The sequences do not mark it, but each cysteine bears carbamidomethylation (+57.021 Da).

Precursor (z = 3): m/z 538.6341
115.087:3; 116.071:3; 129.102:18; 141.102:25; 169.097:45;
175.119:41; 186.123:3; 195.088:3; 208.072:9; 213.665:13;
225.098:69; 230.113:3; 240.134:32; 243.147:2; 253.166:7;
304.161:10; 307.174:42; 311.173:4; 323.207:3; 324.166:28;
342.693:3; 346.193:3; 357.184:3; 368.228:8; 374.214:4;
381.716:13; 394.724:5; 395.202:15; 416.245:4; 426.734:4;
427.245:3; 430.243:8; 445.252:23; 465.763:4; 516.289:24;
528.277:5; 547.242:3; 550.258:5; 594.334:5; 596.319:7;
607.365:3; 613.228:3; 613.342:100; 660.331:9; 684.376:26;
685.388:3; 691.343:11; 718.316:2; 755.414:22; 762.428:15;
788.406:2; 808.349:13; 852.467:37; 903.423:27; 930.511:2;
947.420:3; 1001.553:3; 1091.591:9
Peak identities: 175.119 -> y1 +R, 374.214 -> y3 +AQ, 445.252 -> y4 +A, 516.289 -> y5 +A, 613.342 -> y6 +P, 307.174 -> y6^2, 684.376 -> y7 +A, 342.693 -> y7^2, 755.414 -> y8 +A, 852.467 -> y9 +P, 426.734 -> y9^2, 1091.591 -> y12 +PAA, 225.098 -> b2 +SH, 324.166 -> b3 +V, 395.202 -> b4 +A, 346.193 -> b7^2 +KPA, 762.428 -> b8 +A, 381.716 -> b8^2, 430.243 -> b9^2 +P, 930.511 -> b10 +A, 465.763 -> b10^2, 1001.553 -> b11 +A, 357.184 -> y3-17, 596.319 -> y6-17, 141.102 -> int PA-28, 169.097 -> int PA, 240.134 -> int PAA, 311.173 -> int AAPA, 368.228 -> int AKPA
Hits:
* SHVAKPAAPAAPAAAQR [99%]
Formula: C70H116N24O20 | Precursor error: +0.4 ppm | Cleavages seen: 13 of 16 | Species: Dreissena polymorpha | Precursor neutral mass: 1612.880 Da | Order not fixed by the main ion series: S1-H2, P6-A7, A15-Q16

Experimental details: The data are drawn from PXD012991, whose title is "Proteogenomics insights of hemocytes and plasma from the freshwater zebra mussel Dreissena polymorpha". Sample origin: Dreissena polymorpha. Cleaved with trypsin. The mass spectrometer used for acquisition was Q Exactive.